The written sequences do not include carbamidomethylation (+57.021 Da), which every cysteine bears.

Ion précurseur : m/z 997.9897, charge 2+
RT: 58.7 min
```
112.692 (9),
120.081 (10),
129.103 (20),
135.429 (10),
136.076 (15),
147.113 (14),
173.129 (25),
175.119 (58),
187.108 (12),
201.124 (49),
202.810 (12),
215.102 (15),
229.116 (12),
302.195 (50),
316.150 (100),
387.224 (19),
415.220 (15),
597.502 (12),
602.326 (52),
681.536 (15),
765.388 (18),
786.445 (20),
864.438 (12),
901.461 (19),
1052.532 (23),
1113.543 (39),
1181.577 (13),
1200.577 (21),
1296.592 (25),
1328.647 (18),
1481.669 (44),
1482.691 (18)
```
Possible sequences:
* SLDVVNADESTVYAVQER 99%
Mods: none
Chemical formula: C84H135N23O33
Mass error: +2.8 ppm
From protein: Phospholipid scramblase (PTTT1_LOCUS17920, A0A8J9X342)
Residues: 75-92
Precursor neutral mass: 1993.965 Da
Stretches of unproven order: S1-L2, N6-A7, S10-V12, A14-E17
Matched peaks: y1+ = 175.12 | y5+ = 602.33 | y6+ = 765.39 | y9+ = 1052.53 | y10+ = 1181.58 | y11+ = 1296.59 | y13+ = 1481.67 | b2+ = 201.12 | b3+ = 316.15 | b4+ = 415.22 | a2+ = 173.13 | a4+ = 387.22 | DV-CO internal = 187.11 | DV internal = 215.10 | LD internal = 229.12 | immonium Y = 136.08

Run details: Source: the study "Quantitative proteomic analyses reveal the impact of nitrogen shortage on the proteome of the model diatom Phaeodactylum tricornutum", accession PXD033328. The sample was sourced from Phaeodactylum tricornutum. The study provides a reference proteome of the model diatom Phaeodactylum tricornutum under nitrogen shortage. Cells were grown for 7 days in triplicate flasks in nitrogen-rich (10N10P) or nitrate-free (00N10P) artificial seawater medium, and proteomes were compared by label-free quantitative proteomics. Conditions of this sample: strain: Pt1 CCMP2561; material: cells; time: 7 days. Peptides were produced with trypsin as the protease. Precursors were fragmented using HCD; instrument: Q Exactive HF.